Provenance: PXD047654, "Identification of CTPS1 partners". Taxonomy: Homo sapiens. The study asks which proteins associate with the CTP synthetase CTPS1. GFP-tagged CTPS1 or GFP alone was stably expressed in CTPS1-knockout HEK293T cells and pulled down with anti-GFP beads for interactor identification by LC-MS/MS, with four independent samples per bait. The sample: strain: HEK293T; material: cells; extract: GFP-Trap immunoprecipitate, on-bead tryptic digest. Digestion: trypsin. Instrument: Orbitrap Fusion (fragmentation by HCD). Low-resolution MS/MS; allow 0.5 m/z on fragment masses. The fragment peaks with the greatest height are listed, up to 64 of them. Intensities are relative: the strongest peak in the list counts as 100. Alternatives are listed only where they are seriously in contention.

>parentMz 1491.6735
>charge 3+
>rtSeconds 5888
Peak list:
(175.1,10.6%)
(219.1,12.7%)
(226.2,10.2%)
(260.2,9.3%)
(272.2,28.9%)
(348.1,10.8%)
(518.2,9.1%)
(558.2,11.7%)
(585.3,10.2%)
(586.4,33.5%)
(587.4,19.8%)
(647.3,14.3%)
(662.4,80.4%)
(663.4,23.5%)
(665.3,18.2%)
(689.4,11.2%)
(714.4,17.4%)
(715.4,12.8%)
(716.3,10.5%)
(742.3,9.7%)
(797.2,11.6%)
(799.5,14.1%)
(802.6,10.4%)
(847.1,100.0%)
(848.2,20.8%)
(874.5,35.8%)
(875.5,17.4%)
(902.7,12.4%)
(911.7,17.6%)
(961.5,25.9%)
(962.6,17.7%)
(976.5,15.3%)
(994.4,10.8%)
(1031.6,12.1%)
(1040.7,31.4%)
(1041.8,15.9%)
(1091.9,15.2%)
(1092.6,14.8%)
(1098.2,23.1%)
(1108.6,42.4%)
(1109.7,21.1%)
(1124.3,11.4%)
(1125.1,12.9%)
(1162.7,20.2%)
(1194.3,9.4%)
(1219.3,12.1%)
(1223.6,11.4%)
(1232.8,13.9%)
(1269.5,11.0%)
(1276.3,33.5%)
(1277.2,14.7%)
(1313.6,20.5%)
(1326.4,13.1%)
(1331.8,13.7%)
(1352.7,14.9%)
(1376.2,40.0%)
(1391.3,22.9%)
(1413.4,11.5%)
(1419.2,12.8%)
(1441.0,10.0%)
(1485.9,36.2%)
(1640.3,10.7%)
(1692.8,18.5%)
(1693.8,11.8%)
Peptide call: FAESTEISELSHNFVMVNLEDEEEPKDEDFSPDGGYIPR picked at isotope +1, 0.80; or FAESTEISELSHNFVMVN[+0.9840]LEDEEEPKDEDFSPDGGYIPR, 0.05
Either deamidation, or the instrument picked a heavier isotope.
Species: Homo sapiens | Precursor neutral mass: 4471.999 Da (M+1 peak)
Annotated peaks, taking the likeliest candidate: 175.1 y1 +R, 272.2 y2 +P, 662.4 y6, 874.5 y8 +PD, 961.5 y9 +S, 1108.6 y10 +F, 1223.6 y11 +D, 1352.7 y12 +E, 1692.8 y15 +PKD, 847.1 y15(2+), 1040.7 y18(2+) +EEE, 1098.2 y19(2+) +D, 1162.7 y20(2+) +E, 1219.3 y21(2+) +L, 1276.3 y22(2+) +N, 1391.3 y24(2+) +MV, 1441.0 y25(2+) +V, 219.1 b2 +FA, 348.1 b3 +E, 665.3 b6 +STE, 994.4 b9 +ISE, 797.2 b14(2+), 1326.4 b23(2+), 518.2 b5-H2O, 647.3 b6-H2O, 976.5 b9-H2O, 1313.6 b12-H2O, 663.4 y6 isotope, 875.5 y8 isotope, 962.6 y9 isotope, 1109.7 y10 isotope, 1693.8 y15 isotope